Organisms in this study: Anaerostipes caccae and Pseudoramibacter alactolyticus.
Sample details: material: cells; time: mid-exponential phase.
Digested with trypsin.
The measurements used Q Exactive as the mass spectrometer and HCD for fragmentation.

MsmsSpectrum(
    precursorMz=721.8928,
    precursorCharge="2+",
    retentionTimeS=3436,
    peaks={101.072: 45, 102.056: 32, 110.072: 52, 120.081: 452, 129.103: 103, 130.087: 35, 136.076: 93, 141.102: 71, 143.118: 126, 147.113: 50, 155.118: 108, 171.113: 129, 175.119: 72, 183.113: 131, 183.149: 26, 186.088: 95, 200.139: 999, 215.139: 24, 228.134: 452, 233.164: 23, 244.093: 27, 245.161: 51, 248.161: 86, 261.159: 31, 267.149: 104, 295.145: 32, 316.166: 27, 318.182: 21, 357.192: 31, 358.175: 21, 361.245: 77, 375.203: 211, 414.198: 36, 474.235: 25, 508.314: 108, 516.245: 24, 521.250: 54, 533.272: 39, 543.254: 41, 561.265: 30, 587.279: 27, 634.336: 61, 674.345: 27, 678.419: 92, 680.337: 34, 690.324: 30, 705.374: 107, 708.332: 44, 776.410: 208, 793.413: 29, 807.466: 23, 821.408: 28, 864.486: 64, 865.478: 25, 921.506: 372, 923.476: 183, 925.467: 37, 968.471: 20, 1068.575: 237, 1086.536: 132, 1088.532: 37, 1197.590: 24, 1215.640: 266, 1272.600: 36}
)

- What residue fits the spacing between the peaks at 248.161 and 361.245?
  The residue matching the gap of 113.084 is leucine or isoleucine (L/I), residue mass 113.084.

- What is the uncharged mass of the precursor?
  It is 1441.771 Da, since (m/z − 1.00728) × 2 gives that value.

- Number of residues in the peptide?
  13 residues.

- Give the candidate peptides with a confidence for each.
    NIFFGGEGLFLTK (confident)

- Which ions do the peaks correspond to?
  102.056 [imm(E)], 120.081 [imm(F)], 129.103 [y1-H2O], 130.087 [y1-NH3], 147.113 [y1], 200.139 [a2], 215.139 [int LT], 228.134 [b2], 233.164 [int IF-CO], 244.093 [int GGE], 248.161 [y2], 261.159 [int IF], 267.149 [int FF-CO], 295.145 [int FF], 318.182 [int GLF], 357.192 [b3-H2O], 358.175 [b3-NH3], 361.245 [y3], 375.203 [b3], 508.314 [y4], 678.419 [y6], 807.466 [y7], 864.486 [y8], 921.506 [y9], 1068.575 [y10], 1215.640 [y11]
Likely co-fragmented peptide: GLGQYFAALTNMR (2+, m/z 721.37): 171.113 [b2], 175.119 [y1], 521.250 [y4], 634.336 [y5], 705.374 [y6], 776.410 [y7], 923.476 [y8], 1086.536 [y9]